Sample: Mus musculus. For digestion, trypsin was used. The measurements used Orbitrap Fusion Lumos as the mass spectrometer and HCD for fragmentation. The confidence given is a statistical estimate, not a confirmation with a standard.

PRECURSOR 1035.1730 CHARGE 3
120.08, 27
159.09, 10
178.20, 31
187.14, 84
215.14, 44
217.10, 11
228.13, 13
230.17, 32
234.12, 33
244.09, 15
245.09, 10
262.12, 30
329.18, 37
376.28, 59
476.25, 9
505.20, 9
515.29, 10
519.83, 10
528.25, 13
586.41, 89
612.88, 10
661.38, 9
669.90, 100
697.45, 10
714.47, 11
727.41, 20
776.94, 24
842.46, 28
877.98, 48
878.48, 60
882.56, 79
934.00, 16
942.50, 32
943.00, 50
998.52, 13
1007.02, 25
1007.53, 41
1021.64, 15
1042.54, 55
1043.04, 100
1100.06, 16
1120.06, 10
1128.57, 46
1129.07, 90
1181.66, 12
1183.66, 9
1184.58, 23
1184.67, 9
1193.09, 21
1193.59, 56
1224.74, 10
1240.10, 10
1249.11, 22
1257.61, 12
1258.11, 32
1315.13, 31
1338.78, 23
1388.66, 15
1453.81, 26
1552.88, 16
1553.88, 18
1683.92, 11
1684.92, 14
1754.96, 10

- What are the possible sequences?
  TLNFNEEGDAEEAMVDNWRPAQPLK(tmt)
Probability: 99%

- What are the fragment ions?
  120.08 (F immonium), 159.09 (W immonium), 187.14 (a2), 215.14 (b2), 228.13 (internal-LN), 230.17 (whole tag), 234.12 (internal-NF-CO), 244.09 (internal-NE), 262.12 (internal-NF), 329.18 (b3), 376.28 (y1), 476.25 (b4), 505.20 (internal-NFNE), 519.83 (y7²⁺), 586.41 (y3), 612.88 (y8²⁺), 661.38 (y9-NH3²⁺), 669.90 (y9²⁺), 697.45 (y4-NH3), 714.47 (y4), 727.41 (y10²⁺), 776.94 (y11²⁺), 842.46 (y12²⁺), 877.98 (y13²⁺), 878.48 (y13²⁺ M+1), 882.56 (y6), 934.00 (y14-NH3²⁺), 942.50 (y14²⁺), 943.00 (y14²⁺ M+1), 998.52 (y15-NH3²⁺), 1007.02 (y15²⁺), 1007.53 (y15²⁺ M+1), 1021.64 (y7-NH3), 1042.54 (y16²⁺), 1043.04 (y16²⁺ M+1), 1100.06 (y17²⁺), 1120.06 (y18-NH3²⁺), 1128.57 (y18²⁺), 1129.07 (y18²⁺ M+1), 1184.58 (y19-NH3²⁺), 1193.09 (y19²⁺), 1193.59 (y19²⁺ M+1), 1224.74 (y8), 1249.11 (y20-NH3²⁺), 1257.61 (y20²⁺), 1258.11 (y20²⁺ M+1), 1338.78 (y9), 1453.81 (y10), 1552.88 (y11), 1553.88 (y11 M+1), 1683.92 (y12), 1684.92 (y12 M+1), 1754.96 (y13)

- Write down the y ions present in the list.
  y1, y3, y4, y6, y7, y8, y9, y10, y11, y12, y13, y14, y15, y16, y17, y18, y19 and y20.

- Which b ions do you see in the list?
  b2, b3 and b4.

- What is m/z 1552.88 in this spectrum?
  The ion y11 gives the peak at m/z 1552.88; it corresponds to the last 11 residues (VDNWRPAQPLK), charge 1+.